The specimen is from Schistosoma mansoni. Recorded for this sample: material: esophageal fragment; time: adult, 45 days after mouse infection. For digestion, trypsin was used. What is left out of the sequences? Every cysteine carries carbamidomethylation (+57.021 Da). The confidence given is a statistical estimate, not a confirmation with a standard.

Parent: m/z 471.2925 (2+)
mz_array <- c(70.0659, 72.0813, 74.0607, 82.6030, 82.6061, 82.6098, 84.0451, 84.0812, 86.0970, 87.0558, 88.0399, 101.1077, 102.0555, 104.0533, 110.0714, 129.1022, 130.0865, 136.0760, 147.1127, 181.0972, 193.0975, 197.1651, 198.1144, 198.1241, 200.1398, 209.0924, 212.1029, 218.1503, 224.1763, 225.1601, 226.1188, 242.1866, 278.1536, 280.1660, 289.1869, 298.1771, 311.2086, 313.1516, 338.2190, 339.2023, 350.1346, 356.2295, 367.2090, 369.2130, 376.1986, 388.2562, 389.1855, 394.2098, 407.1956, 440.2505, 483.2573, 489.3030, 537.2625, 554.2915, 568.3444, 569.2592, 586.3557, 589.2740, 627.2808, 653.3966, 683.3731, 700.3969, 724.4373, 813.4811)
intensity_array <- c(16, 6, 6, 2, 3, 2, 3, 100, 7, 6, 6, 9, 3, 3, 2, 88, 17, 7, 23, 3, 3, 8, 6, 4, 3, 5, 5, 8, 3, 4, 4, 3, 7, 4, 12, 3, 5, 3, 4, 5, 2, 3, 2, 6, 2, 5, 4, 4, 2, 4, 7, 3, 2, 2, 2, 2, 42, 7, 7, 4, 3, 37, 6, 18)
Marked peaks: y1 +K 147.11, y2 +A 218.15, y3 +A 289.19, y4 +V 388.26, y5 +T 489.30, y6 +P 586.36, y7 +N 700.40, y8 +L 813.48, b2 +KL 242.19, b3 +N 356.23, b6 +PTV 653.40, b7 +A 724.44, y1-H2O 129.10, y1-NH3 130.09, y2-H2O 200.14, y6-H2O 568.34, y7-NH3 683.37, b2-H2O 224.18, b2-NH3 225.16, b3-H2O 338.22, b3-NH3 339.20, a1 101.11, int NP 212.10, int PTV-H2O 280.17, int PTV 298.18, int NPT 313.15, int PTVA 369.21, int PTVAA 440.25, immonium P 70.07, immonium V 72.08, immonium T 74.06, immonium K-NH3 84.08, immonium L/I 86.10, immonium N 87.06
Potential peptides:
1. KLNPTVAAK - 0.99
PTMs: none
Mass error: -0.1 ppm
Share of listed intensity explained: 80%
Backbone bonds with an ion: 8 of 8
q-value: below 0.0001
Neutral mass: 940.570 Da